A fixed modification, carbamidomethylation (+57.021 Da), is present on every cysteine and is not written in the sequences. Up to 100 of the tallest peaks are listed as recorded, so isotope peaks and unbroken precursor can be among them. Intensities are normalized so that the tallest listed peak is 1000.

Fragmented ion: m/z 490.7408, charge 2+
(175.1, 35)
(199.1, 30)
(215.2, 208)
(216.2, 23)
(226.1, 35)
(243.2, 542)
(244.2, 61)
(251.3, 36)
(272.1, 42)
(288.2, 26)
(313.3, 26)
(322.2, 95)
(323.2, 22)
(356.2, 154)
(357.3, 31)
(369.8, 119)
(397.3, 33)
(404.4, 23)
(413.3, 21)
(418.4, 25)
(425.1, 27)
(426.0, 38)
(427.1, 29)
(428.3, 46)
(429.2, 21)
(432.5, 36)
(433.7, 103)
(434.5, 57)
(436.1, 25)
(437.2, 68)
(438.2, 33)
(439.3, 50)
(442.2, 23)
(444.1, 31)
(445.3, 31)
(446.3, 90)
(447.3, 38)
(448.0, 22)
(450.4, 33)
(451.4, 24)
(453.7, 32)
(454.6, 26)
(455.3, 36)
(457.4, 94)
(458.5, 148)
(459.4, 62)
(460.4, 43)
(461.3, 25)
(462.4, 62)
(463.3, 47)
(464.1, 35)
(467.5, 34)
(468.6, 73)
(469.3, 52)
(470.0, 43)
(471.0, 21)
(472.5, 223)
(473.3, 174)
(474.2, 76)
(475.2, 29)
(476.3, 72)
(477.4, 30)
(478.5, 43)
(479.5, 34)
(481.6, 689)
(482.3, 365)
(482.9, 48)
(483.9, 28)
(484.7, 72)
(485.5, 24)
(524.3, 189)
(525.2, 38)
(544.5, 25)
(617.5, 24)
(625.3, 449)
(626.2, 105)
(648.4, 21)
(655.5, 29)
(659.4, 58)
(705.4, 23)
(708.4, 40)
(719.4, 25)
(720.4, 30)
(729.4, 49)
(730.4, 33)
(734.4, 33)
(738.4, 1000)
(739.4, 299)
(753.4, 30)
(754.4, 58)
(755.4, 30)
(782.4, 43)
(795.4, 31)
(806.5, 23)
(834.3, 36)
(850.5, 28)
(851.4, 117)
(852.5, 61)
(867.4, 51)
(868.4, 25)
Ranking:
1. IEITSDM(+15.99)R | very strong
Modified residues: oxidation on M7
Formula: C39H69N11O16S
Calculated mass: 979.4644 Da
Matched intensity: 53%
Bonds covered: 7 of 7
Precursor neutral mass: 979.467 Da
Specificity: one end was not made by the enzyme
Assigned peaks: 738.4 y6; 481.6 precursor-H2O++; 243.2 b2; 625.3 y5; 739.4 y6 iso1; 215.2 a2; 524.3 y4; 356.2 b3; 369.8 y6++; 626.2 y5 iso1; 322.2 y2; 457.4 b4; 437.2 y3; 659.4 b6; 867.4 y7; 439.3 b4-H2O; 525.2 y4 iso1; 175.1 y1; 357.3 b3 iso1; 720.4 y6-H2O; 868.4 y7 iso1; 806.5 b7

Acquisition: Experimental condition: run type: standard; material: synthetic tryptic peptide pool. Instrument and fragmentation method: Orbitrap Fusion ETD, CID. Fragment masses are of low resolution, good to about 0.5 m/z. Sample: chemically synthesised peptides.